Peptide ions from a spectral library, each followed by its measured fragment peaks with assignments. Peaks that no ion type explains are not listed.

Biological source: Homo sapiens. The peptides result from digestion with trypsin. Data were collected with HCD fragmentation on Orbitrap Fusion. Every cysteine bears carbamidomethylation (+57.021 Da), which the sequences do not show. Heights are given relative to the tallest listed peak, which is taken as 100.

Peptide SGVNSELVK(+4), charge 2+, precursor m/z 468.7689
129.1022 / 22 <int(GV-28)>
133.1268 / 5 <y1-18>
134.1102 / 8 <y1-17>
145.0606 / 13 <b2>
151.1376 / 16 <y1>
157.0969 / 3 <int(GV)>
202.0816 / 13 <int(NS)>
244.1275 / 7 <b3>
250.2053 / 12 <y2>
313.1111 / 4 <int(NSE-18)>
330.1675 / 8 <int(SEL)>
331.1243 / 16 <int(NSE)>
363.2906 / 10 <y3>
430.1941 / 4 <int(VNSE)>
444.2073 / 24 <int(NSEL)>
492.3334 / 5 <y4>
579.3677 / 26 <y5>
675.3939 / 4 <y6-18>
676.3804 / 18 <y6-17>
693.4077 / 100 <y6>
792.4705 / 16 <y7>
849.5009 / 15 <y8>
ID confidence: firm, 99%

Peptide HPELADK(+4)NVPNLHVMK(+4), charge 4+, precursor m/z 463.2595
133.1281 / 85 <y1-18>
134.1111 / 37 <y1-17>
151.1376 / 42 <y1>
235.1191 / 61 <b2>
282.1780 / 34 <y2>
325.1872 / 20 <int(PNL)>
340.1877 / 27 <int(PEL)>
346.1521 / 48 <b3-18>
381.2472 / 23 <y3>
421.7508 / 53 <y7(2+)>
518.3013 / 34 <y4>
526.2502 / 28 <int(PELAD)>
530.2764 / 25 <b5-18>
548.2842 / 26 <b5>
561.3136 / 50 <int(PNLHV)>
631.3909 / 26 <y5>
645.2998 / 33 <b6-18>
658.3679 / 33 <int(PELADK(+4))>
663.3034 / 21 <b6>
666.8680 / 33 <b12(2+)>
745.4460 / 37 <y6>
842.4863 / 100 <y7>
ID confidence: firm, 99%

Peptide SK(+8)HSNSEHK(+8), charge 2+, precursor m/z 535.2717
137.1157 / 67 <y1-18>
155.1263 / 20 <y1>
224.1481 / 36 <b2>
292.1856 / 38 <y2>
343.1935 / 24 <b3-18>
414.6971 / 36 <y7-18(2+)>
423.6990 / 100 <y7(2+)>
691.3253 / 23 <y6-18>
709.3329 / 73 <y6>
846.3934 / 86 <y7>
ID confidence: firm, 99%

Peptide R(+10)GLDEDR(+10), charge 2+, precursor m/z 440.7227
185.1278 / 83 <y1>
300.1529 / 76 <y2>
429.1981 / 30 <y3>
431.7158 / 68 <prec-18(2+)>
452.2465 / 100 <b4>
553.3021 / 20 <a5>
581.2962 / 31 <b5>
696.3228 / 58 <b6>
714.3340 / 72 <y6>
ID confidence: firm, 98%